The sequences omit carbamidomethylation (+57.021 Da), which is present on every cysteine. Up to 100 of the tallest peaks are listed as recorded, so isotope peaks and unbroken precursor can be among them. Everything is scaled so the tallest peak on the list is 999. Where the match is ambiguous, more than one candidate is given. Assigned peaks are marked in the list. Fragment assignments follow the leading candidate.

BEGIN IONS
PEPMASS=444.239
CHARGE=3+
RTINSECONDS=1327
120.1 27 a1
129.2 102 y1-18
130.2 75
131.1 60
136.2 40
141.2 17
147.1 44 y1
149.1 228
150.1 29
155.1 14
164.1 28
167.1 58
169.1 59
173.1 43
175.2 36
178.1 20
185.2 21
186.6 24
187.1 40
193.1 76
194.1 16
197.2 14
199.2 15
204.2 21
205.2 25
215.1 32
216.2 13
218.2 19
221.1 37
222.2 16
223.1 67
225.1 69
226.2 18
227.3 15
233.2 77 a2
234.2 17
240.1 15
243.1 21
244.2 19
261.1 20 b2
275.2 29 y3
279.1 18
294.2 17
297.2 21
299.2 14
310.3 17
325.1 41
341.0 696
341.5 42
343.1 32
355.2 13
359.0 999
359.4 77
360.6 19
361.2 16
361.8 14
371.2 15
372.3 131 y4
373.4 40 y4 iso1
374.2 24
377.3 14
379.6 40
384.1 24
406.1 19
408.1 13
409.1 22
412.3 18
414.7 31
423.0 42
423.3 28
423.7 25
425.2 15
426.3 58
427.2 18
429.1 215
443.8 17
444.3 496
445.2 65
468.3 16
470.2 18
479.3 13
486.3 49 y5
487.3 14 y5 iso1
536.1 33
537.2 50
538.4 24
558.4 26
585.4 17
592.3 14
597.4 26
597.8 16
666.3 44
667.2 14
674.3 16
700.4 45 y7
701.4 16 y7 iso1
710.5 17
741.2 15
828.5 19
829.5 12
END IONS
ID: M[Oxidation]LLEKDVNPGAK, probability 90%
Mods: oxidation on M1
Molecular formula: C57H99N15O19S
Calculated monoisotopic mass: 1329.6962 Da
Intensity explained: 11%
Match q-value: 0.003
Species: Mus musculus
Cleavage: one end was not made by the enzyme

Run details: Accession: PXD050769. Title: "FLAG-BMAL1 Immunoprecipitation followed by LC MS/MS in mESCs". Source organism: Mus musculus. Nuclear extracts; anti-FLAG IP on Protein G magnetic beads; on-bead reduction, alkylation, trypsin digestion; C18 desalting. nanoLC (50 cm C18, 60 min gradient) on Orbitrap Fusion Lumos, positive DDA, HCD with ion-trap MS2. Sample details: strain: embryonic stem cells; material: nuclear extract; genotype: FLAG-BMAL1 expressing; treatment: anti-FLAG immunoprecipitation; extract: anti-FLAG pull-down, on-bead tryptic digest. Digestion of the proteins employed trypsin. Fragmented using HCD. Expect fragment mass errors of up to 0.5 m/z.